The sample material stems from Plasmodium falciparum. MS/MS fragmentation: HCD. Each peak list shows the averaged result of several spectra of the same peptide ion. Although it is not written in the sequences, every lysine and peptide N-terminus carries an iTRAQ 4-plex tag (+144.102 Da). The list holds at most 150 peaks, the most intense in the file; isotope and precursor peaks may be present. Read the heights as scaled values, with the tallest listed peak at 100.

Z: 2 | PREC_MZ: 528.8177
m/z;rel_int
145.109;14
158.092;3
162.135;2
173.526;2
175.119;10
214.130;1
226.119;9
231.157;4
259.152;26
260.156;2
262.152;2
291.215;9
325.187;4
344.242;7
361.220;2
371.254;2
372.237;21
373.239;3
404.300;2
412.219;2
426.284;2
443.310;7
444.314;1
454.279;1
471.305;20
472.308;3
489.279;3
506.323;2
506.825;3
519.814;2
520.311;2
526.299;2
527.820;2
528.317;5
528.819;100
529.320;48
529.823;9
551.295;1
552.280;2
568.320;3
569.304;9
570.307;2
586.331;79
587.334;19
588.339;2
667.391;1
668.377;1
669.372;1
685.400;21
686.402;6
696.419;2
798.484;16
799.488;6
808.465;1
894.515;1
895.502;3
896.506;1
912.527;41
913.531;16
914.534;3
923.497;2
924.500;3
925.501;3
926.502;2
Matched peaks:
- y(1) +R, 175.119
- y(2) +S, 262.152
- y(3) +V, 361.220
- y(4) +Q, 489.279
- y(5) +P, 586.331
- y(6) +V, 685.400
- y(7) +I, 798.484
- b(1) +N, 259.152
- b(2) +I, 372.237
- b(3) +V, 471.305
- b(5) +PQ, 696.419
- y(1)-NH3, 158.092
- y(5)-H2O, 568.320
- y(5)-NH3, 569.304
- y(6)-H2O, 667.391
- y(6)-NH3, 668.377
- b(3)-NH3, 454.279
- a(1), 231.157
- a(2), 344.242
- a(3), 443.310
- p-H2O²⁺, 519.814
- p²⁺, 528.819
- int(PQ), 226.119
- int(VPQ), 325.187
- int(PQVS), 412.219
- intact tag, 145.109
- b(1) isotope, 260.156
- b(2) isotope, 373.239
- a(3) isotope, 444.314
- b(3) isotope, 472.308
- p-H2O²⁺ isotope, 520.311
- p²⁺ isotope, 529.320
- p²⁺ 2nd isotope, 529.823
- y(5)-NH3 isotope, 570.307
- y(5) isotope, 587.334
- y(5) 2nd isotope, 588.339
- y(6)-NH3 isotope, 669.372
- y(6) isotope, 686.402
- y(7) isotope, 799.488
Best candidate: NIVPQVSR (confident)
Formula: C43[13C]3H81N14[15N]O13 | Share of listed intensity explained: 80% | Order not fixed by the main ion series: none